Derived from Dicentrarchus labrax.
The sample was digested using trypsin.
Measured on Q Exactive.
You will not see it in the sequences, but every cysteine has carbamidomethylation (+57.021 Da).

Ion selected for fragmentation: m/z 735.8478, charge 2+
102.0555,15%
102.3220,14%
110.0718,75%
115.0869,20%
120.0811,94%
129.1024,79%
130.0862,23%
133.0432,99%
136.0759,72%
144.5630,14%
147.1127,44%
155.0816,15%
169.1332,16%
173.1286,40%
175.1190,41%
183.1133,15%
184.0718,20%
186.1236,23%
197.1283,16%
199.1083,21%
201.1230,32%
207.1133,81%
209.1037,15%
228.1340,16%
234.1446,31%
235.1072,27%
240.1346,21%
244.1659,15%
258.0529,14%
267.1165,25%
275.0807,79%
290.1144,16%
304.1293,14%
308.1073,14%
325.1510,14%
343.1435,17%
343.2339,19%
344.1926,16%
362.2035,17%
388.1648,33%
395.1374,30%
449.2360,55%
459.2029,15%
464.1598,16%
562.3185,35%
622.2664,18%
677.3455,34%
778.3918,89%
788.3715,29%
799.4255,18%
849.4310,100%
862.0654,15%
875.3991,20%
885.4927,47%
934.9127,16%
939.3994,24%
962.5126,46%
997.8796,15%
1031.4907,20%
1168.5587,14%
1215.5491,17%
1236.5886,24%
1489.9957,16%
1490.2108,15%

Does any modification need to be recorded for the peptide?
No modification to report.

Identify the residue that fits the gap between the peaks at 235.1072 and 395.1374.
The step is 160.0302; cysteine (C) with carbamidomethylation has residue mass 160.0306 and matches it.

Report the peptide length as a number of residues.
Length: 13 residues.

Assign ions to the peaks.
147.1127,y1
234.1446,y2
362.2035,y3
449.2360,y4
562.3185,y5
677.3455,y6
778.3918,y7
849.4310,y8
962.5126,y9
1236.5886,y11
235.1072,b2
395.1374,b3
622.2664,b5
129.1024,y1-H2O
130.0862,y1-NH3
344.1926,y3-H2O
207.1133,a2
388.1648,internal-CNL
459.2029,internal-CNLA
120.0811,immonium F
133.0432,immonium C(cam)

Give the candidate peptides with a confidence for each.
SFCNLATDLSQSK
Match probability: 0.99